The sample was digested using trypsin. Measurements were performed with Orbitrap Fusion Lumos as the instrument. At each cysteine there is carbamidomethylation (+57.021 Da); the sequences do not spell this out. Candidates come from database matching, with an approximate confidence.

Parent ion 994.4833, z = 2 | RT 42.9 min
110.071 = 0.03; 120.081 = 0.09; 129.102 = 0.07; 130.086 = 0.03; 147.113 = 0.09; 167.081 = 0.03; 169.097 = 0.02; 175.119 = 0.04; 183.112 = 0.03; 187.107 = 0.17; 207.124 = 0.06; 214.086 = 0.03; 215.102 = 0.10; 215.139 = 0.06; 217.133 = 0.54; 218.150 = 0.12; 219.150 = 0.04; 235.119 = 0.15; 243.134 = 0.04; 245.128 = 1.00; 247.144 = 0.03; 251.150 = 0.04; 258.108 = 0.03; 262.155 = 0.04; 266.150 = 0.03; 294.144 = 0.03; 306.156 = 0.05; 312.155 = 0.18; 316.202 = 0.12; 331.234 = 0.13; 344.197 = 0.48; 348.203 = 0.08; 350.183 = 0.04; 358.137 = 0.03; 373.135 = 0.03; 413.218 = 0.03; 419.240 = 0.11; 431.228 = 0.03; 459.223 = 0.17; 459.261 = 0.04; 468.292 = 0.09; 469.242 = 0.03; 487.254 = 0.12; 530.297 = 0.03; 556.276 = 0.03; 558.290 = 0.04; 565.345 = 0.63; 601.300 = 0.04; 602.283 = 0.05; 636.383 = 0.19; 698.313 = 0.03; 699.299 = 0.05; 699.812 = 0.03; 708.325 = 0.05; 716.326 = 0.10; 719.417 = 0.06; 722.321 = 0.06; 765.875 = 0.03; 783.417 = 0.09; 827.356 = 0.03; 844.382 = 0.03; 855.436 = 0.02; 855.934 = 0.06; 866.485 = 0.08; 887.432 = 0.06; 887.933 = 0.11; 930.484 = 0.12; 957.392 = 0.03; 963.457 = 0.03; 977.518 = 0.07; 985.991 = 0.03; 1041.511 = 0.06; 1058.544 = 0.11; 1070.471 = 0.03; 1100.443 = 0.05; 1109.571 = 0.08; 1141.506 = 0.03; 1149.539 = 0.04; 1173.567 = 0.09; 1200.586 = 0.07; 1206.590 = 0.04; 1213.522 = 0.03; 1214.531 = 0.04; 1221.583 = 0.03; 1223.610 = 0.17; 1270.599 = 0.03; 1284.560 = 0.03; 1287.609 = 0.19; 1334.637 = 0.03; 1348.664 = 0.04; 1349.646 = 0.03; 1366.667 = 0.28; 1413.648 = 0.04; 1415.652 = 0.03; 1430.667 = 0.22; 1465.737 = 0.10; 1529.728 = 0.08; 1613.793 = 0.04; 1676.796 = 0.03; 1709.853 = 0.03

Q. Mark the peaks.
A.
immonium H	110.071
immonium F	120.081
y_1-H2O	129.102
y_1-NH3	130.086
y_1	147.113
a_2	187.107
b_2	215.102
y_2	218.150
b_3-H2O	294.144
int. APH	306.156
b_3	312.155
y_3	331.234
int. VPF	344.197
int. PHI	348.203
int. NDQ	358.137
int. E(+14.02)ND	373.135
int. APHI	419.240
a_4	431.228
b_4	459.223
y_4	468.292
int. PFVE(+14.02)	487.254
a_5	530.297
b_5	558.290
y_5	565.345
int. PFVE(+14.02)N	601.300
y_6	636.383
int. PFVE(+14.02)ND	716.326
y_7-CH4SO	719.417
y_7	783.417
y_15-CH4SO++	855.436
y_8-CH4SO	866.485
y_15++	887.432
y_15++ isotope	887.933
y_8	930.484
y_9-NH3	1041.511
y_9	1058.544
y_10-CH4SO	1109.571
y_10	1173.567
y_11-CH4SO	1223.610
y_11	1287.609
y_12-CH4SO	1366.667
y_12-NH3	1413.648
y_12	1430.667
y_13-CH4SO	1465.737
y_13	1529.728
y_14	1676.796
y_15-CH4SO	1709.853

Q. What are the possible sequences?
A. DVPFVE(+14.02)NDQFM(+15.99)APHIAK
Confidence: 90%
Could also be: nothing close

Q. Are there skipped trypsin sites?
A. Zero missed sites.

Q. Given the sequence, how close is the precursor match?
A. With a calculated m/z of 994.4828, the error comes to +0.6 ppm.

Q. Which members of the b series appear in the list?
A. b2, b3, b4 and b5.

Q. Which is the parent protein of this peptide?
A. Histidine ammonia-lyase (hutH, A0A3R7XML0), residues 468 to 484.